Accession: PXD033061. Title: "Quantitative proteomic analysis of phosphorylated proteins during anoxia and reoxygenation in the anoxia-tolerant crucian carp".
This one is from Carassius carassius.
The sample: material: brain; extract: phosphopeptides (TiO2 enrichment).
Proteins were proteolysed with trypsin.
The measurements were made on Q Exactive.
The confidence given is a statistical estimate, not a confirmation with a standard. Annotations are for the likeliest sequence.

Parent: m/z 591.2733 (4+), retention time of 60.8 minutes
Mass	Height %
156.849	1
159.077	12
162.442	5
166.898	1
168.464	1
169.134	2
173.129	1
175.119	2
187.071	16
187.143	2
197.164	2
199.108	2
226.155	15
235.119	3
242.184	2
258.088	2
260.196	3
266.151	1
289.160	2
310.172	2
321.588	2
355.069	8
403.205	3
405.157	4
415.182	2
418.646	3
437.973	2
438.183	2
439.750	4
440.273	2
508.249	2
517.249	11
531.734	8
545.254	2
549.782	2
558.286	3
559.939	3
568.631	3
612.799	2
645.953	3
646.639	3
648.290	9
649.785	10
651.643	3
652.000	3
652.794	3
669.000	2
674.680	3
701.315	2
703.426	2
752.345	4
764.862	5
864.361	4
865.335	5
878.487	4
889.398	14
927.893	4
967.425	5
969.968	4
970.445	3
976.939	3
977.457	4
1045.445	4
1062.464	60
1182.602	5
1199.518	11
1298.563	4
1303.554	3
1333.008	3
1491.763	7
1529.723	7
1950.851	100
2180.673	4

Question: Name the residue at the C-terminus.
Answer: It is arginine (R).

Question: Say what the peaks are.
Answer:
159.077	a2
175.119	y1
187.071	b2
199.108	int(PT)
226.155	int(PK)
235.119	int(HP)
258.088	int(PC(+57.02))
289.160	y2
403.205	y3
405.157	int(PC(+57.02)F)
415.182	int(PTTD)
517.249	y4
531.734	y9^2+
648.290	y5
752.345	int(PC(+57.02)FTFV)
864.361	y7
967.425	y16-NH3^2+
1045.445	y9-NH3
1062.464	y9
1199.518	y10
1950.851	y16

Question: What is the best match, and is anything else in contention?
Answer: ADPKPC(+57.02)FTFVHPTTDMNNNR 0.99

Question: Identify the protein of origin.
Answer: Protein arginine N-methyltransferase 5 (LOC113044973, A0A6P6JLY0, Carassius auratus), residues 509 to 528; it is shared, with other genes numbering 1.

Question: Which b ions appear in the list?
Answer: b2.